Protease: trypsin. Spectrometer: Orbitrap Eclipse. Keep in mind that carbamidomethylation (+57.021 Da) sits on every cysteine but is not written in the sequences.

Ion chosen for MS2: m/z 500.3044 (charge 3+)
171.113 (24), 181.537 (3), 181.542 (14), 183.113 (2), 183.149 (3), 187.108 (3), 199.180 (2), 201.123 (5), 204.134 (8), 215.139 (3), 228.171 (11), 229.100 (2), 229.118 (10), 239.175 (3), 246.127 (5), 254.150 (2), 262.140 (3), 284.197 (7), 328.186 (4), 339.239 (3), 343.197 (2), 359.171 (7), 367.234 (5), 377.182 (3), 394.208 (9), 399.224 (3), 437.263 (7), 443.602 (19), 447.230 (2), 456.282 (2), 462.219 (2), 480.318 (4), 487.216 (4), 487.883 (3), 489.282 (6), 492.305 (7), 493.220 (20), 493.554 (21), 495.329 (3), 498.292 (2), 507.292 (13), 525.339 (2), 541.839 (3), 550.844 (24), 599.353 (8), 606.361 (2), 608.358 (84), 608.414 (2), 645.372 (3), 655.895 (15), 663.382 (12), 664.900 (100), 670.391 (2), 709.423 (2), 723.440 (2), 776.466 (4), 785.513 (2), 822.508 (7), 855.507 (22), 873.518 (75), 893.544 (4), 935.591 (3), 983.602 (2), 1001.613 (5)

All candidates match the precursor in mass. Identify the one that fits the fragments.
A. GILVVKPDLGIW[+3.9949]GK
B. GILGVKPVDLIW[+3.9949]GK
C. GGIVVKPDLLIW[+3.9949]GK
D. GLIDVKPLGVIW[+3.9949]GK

D
How many b and y ions match? 10 for A, 8 for B, 5 for C and 19 for D.

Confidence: 90%
Ion assignments: y(2) = 204.134, y(3) = 394.208, y(4) = 507.292, y(4)(2+) = 254.150, y(5) = 606.361, y(6) = 663.382, y(7) = 776.466, y(8) = 873.518, y(8)(2+) = 437.263, y(9) = 1001.613, y(10)(2+) = 550.844, y(11)(2+) = 608.358, y(12)(2+) = 664.900, y(12)(3+) = 443.602, b(2) = 171.113, b(3) = 284.197, b(4) = 399.224, b(5) = 498.292, b(7) = 723.440, b(9) = 893.544, y(2)-NH3 = 187.108, y(3)-NH3 = 377.182, y(4)-H2O = 489.282, y(11)-H2O(2+) = 599.353, y(12)-H2O(2+) = 655.895, int. ID-CO = 201.123, int. VK = 228.171, int. ID = 229.118, int. IDV = 328.186, int. KPL = 339.239, int. DVK = 343.197, int. PLGV = 367.234, int. IDVK = 456.282, int. PLGVI = 480.318, int. PLGVIW[+3.9949] = 670.391